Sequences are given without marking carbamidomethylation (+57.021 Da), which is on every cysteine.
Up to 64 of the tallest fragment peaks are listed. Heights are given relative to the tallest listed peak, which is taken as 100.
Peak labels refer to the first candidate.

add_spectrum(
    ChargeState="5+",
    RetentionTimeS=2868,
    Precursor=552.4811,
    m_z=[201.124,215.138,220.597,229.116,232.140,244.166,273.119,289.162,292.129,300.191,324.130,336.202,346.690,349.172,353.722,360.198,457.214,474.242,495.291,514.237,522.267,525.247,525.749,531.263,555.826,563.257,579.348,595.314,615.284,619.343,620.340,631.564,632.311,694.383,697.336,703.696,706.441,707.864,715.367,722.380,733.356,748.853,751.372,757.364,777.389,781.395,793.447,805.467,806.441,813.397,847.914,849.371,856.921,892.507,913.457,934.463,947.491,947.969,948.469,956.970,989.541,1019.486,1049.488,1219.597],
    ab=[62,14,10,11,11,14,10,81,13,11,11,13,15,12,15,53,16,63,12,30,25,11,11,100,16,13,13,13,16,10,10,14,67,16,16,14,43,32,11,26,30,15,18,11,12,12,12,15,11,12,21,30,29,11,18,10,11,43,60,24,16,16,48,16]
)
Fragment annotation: 531.263 y6, 289.162 y3, 632.311 y7, 474.242 y5, 201.124 b2, 948.469 b19-H2O^2+ isotope, 360.198 y4, 1049.488 b10, 947.969 b19-H2O^2+, 514.237 y6-NH3, 733.356 y8, 856.921 b17^2+, 722.380 b7, 956.970 b19^2+, 847.914 b17-H2O^2+, 913.457 b18^2+, 615.284 y7-NH3, 1219.597 b12, 457.214 y5-NH3, 215.138 int(LT), 336.202 int(VVH), 232.140 y2, 525.749 b10^2+ isotope, 525.247 b10^2+, 300.191 b3, 324.130 int(HAD), 273.119 int(TGN), 934.463 b9
Best candidate: TVVVHADPDDLGLGGHELSLTTGNAGGR, 0.99
Mods: none
Explained intensity: 62%
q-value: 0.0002
Protein match: Superoxide dismutase [Cu-Zn] (PSYICH_LOCUS7006, A0A9P0CWJ3)
Position in protein: 116-143
Neutral mass: 2757.369 Da

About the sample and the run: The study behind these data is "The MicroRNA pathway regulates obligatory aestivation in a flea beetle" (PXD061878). This sample is of Psylliodes chrysocephalus origin. The sample: material: whole body, adult females (pool of 4). Cleavage enzyme: trypsin. Instrument: Q Exactive, HCD.